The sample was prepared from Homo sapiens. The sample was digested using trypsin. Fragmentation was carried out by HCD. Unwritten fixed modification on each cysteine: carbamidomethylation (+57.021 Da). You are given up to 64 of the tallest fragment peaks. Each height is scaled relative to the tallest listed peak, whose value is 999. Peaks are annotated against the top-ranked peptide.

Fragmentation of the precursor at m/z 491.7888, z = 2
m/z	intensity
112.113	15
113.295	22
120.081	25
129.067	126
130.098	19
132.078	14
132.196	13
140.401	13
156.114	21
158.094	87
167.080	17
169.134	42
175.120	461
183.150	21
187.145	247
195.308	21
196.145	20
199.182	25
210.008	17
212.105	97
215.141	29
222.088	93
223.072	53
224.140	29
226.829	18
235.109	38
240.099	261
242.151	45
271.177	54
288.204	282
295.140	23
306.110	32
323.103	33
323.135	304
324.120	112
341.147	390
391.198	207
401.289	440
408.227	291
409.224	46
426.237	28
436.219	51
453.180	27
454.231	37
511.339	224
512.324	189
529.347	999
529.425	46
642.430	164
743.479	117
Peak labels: 175.120 y1 +R, 288.204 y2 +L, 401.289 y3 +L, 529.347 y4 +Q, 642.430 y5 +I, 743.479 y6 +T, 240.099 b2 +(-17.03)-QQ, 341.147 b3 +T, 454.231 b4 +I, 158.094 y1-NH3, 271.177 y2-NH3, 511.339 y4-H2O, 512.324 y4-NH3, 222.088 b2-H2O, 223.072 b2-NH3, 323.135 b3-H2O, 324.120 b3-NH3, 436.219 b4-H2O, 212.105 a2, 426.237 a4, 187.145 TI-CO internal, 215.141 TI internal, 242.151 IQ internal
Plausible peptides:
* (-17.03)-QQTIQLLR 99%
Modifications: cyclisation to pyroglutamate on the N-terminus; Formula: C43H75N13O13; Error: +2.4 ppm; Share of listed intensity explained: 80%; Species: Homo sapiens; Observed mass: 981.563 Da